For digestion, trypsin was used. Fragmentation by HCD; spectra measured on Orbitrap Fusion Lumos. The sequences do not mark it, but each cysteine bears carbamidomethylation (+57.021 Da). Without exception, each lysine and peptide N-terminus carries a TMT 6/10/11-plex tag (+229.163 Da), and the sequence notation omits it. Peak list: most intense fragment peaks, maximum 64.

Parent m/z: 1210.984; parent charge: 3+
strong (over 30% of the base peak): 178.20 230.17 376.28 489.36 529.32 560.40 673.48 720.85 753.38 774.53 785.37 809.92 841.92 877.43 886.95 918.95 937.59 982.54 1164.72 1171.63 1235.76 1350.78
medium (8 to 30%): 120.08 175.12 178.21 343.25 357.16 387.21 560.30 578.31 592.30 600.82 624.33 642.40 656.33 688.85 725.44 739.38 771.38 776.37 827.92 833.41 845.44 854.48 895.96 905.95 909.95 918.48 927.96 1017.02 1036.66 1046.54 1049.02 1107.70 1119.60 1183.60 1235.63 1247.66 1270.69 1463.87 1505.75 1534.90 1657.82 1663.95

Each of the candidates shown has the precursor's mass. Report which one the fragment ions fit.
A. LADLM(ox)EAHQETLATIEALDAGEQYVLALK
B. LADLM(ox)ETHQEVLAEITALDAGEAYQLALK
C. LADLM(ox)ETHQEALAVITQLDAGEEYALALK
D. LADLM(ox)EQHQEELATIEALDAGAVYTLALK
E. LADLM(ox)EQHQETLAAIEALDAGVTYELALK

Best fit: D
b and y ions matched in the spectrum: 8 for A, 8 for B, 8 for C, 28 for D and 15 for E.

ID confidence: high, 99%
What each peak is:
- 230.17: cleaved tag
- 343.25: b(1)
- 376.28: y(1)
- 489.36: y(2)
- 529.32: b(3)
- 560.40: y(3)
- 592.30: b(8)^2+
- 642.40: b(4)
- 656.33: b(9)^2+
- 673.48: y(4)
- 720.85: b(10)^2+
- 725.44: b(5)-CH4SO
- 774.53: y(5)
- 776.37: b(11)-H2O^2+
- 785.37: b(11)^2+
- 833.41: b(12)-NH3^2+
- 841.92: b(12)^2+
- 854.48: b(6)-CH4SO
- 877.43: b(13)^2+
- 918.48: b(6)
- 918.95: b(14)-H2O^2+
- 927.96: b(14)^2+
- 937.59: y(6)
- 982.54: b(7)-CH4SO
- 1036.66: y(7)
- 1046.54: b(7)
- 1049.02: b(16)^2+
- 1107.70: y(8)
- 1119.60: b(8)-CH4SO
- 1164.72: y(9)
- 1183.60: b(8)
- 1235.76: y(10)
- 1247.66: b(9)-CH4SO
- 1350.78: y(11)
- 1463.87: y(12)
- 1505.75: b(11)-CH4SO
- 1534.90: y(13)
- 1663.95: y(14)